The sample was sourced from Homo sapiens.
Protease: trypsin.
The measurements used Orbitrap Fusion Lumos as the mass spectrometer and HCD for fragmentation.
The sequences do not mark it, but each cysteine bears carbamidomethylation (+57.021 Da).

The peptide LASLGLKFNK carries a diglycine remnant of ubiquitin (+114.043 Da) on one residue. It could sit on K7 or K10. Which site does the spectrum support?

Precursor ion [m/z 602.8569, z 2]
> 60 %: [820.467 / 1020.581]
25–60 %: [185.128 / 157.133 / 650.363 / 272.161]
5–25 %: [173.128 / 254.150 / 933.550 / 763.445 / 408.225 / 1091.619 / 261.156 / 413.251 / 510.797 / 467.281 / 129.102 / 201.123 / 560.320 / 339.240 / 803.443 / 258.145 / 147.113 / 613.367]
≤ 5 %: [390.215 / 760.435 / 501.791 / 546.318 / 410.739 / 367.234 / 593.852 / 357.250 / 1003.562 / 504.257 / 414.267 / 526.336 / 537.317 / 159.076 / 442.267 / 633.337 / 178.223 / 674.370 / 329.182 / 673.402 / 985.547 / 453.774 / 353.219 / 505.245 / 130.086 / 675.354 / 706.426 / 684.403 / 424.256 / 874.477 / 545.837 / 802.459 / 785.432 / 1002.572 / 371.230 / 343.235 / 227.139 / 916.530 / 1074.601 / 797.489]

The site is K7, that is, LASLGLK[+114.0429]FNK. y1 at 147.113, y3 at 408.225 and b7 at 797.489 can be matched with the modification on K7, but not with it on K10.

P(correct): 99%
Explained peaks:
y6: 820.47
y8: 1020.58
b2: 185.13
a2: 157.13
y4: 650.36
b3: 272.16
internal-SL-28: 173.13
b3-18: 254.15
y7: 933.55
y5: 763.45
y3: 408.23
y9: 1091.62
y2: 261.16
internal-GLK[+114.0429]: 413.25
y8^2: 510.80
y7^2: 467.28
y1-18: 129.10
internal-SL: 201.12
internal-GLK[+114.0429]F: 560.32
y6-17: 803.44
internal-SLG: 258.15
y1: 147.11
y3-18: 390.22
y8-18^2: 501.79
y9^2: 546.32
y6^2: 410.74
b4-18: 367.23
p-18^2: 593.85
y8-17: 1003.56
internal-K[+114.0429]FN: 504.26
internal-LGLK[+114.0429]: 526.34
internal-AS: 159.08
b5: 442.27
y4-17: 633.34
internal-ASLG: 329.18
y1-17: 130.09
b5-18: 424.26
y8-18: 1002.57
internal-SLGL: 371.23
y7-17: 916.53
y9-17: 1074.60
b7: 797.49